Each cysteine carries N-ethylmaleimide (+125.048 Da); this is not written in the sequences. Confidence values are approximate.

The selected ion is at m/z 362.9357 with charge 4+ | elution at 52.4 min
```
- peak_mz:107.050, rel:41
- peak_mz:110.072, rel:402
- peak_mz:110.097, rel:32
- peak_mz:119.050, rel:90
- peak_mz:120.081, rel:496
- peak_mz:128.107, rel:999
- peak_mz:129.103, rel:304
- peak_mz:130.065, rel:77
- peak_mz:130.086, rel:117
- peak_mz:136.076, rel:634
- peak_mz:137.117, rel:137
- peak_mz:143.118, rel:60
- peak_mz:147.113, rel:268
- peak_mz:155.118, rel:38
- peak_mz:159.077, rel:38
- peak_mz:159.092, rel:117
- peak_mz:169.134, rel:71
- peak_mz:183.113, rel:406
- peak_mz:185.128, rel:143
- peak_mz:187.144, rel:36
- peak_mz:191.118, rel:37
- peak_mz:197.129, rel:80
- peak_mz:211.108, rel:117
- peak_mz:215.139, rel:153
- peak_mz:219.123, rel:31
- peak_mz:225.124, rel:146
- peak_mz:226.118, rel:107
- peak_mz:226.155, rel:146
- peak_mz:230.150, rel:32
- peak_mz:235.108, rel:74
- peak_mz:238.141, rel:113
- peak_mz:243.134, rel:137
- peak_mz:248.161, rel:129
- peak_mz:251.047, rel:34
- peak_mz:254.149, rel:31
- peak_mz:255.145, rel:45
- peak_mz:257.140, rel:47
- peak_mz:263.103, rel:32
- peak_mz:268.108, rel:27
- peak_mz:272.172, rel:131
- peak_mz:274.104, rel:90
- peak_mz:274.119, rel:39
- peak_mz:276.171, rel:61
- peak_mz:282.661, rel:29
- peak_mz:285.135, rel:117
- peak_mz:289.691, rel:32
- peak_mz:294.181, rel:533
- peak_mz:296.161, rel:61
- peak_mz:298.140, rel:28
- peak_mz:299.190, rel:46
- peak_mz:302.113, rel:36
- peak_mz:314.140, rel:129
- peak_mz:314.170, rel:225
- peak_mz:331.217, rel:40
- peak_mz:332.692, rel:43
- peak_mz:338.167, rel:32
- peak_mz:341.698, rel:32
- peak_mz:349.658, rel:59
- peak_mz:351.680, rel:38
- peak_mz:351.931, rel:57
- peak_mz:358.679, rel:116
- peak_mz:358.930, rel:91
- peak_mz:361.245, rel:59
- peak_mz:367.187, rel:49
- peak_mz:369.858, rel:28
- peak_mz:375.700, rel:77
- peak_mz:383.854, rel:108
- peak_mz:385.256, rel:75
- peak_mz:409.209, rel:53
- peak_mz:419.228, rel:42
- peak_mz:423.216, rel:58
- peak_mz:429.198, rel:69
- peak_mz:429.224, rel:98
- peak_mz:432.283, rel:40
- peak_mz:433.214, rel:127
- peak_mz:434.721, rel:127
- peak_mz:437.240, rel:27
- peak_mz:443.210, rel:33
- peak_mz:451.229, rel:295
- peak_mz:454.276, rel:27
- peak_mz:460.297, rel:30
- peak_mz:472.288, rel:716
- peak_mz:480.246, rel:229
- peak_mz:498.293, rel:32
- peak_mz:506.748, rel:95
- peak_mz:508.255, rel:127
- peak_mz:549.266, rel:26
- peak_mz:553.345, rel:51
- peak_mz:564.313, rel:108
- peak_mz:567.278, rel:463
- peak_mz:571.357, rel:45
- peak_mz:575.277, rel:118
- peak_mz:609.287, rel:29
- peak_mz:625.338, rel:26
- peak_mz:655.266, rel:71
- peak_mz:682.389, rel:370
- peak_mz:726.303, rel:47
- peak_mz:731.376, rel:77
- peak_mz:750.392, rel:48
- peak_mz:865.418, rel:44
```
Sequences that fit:
- YK(+8)HFDWLHER(+10)	99%
Modified residues: a heavy SILAC label on K2 and a heavy SILAC label on R10
Chemical formula: C56[13C]12H91N13[15N]6O16
Precursor mass error: +1.5 ppm
Bond coverage: 9 of 9
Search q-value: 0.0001
Protein match: Sorting nexin (SH3PX1, Q9NCC3)
Measured neutral mass: 1447.714 Da
Residues the ladder does not order: none
What each peak is: 185.128: y1 | 314.170: y2 | 451.229: y3 | 226.118: y3^2 | 564.313: y4 | 282.661: y4^2 | 750.392: y5 | 375.700: y5^2 | 865.418: y6 | 433.214: y6^2 | 506.748: y7^2 | 338.167: y7^3 | 575.277: y8^2 | 383.854: y8^3 | 429.224: y9^3 | 437.240: b3 | 219.123: b3^2 | 443.210: b6^2 | 296.161: y2-18 | 367.187: y5-17^2 | 419.228: b3-18 | 567.278: b4-17 | 358.679: precursor-17^4 | 110.072: Imm-H | 120.081: Imm-F | 136.076: Imm-Y | 159.092: Imm-W | 358.930: precursor-17^4 iso1

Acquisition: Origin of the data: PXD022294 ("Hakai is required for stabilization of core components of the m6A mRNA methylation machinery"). organism=Drosophila melanogaster. The sample: strain: S2R+; material: cells; silac mix: Hakai knockdown (heavy) vs lacZ control knockdown (light), forward. Cleavage enzyme: trypsin. Fragmentation: HCD; instrument: Q Exactive Plus.